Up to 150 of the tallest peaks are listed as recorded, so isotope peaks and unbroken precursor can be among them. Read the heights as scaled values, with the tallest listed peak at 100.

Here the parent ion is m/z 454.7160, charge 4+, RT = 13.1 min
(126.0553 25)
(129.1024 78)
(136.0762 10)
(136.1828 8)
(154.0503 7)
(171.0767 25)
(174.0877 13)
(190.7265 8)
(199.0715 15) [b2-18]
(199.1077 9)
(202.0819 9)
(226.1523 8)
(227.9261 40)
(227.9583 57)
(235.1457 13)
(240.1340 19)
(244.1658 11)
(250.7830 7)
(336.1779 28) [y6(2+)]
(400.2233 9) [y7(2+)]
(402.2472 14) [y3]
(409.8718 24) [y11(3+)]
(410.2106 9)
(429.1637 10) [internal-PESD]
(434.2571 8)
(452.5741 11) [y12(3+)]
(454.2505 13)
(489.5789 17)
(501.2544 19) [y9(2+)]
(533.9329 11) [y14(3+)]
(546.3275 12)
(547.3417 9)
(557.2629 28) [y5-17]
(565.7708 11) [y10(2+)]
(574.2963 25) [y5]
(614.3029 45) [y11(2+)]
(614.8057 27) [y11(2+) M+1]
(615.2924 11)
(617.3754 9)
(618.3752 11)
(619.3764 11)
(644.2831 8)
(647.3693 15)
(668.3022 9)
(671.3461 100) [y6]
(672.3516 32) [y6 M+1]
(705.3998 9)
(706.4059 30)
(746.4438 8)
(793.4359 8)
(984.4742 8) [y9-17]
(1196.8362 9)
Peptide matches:
1. ESDEKPESDKPGDNIR (0.99)
Modified residues: none
Monoisotopic mass: 1814.8282 Da
Error: +3.7 ppm
Intensity explained: 43%
Cleavages seen: 9 of 15
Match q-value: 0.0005
Neutral mass: 1814.835 Da
Order taken from the database: E1-S2, D3-E4, S8-D9, G12-D13, N14-R16

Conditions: The study covers Mus musculus and Heterocephalus glaber. Sample conditions: extract: in-gel tryptic digest. The sample was digested using trypsin. Spectra from Orbitrap Exploris 480, fragmentation method HCD.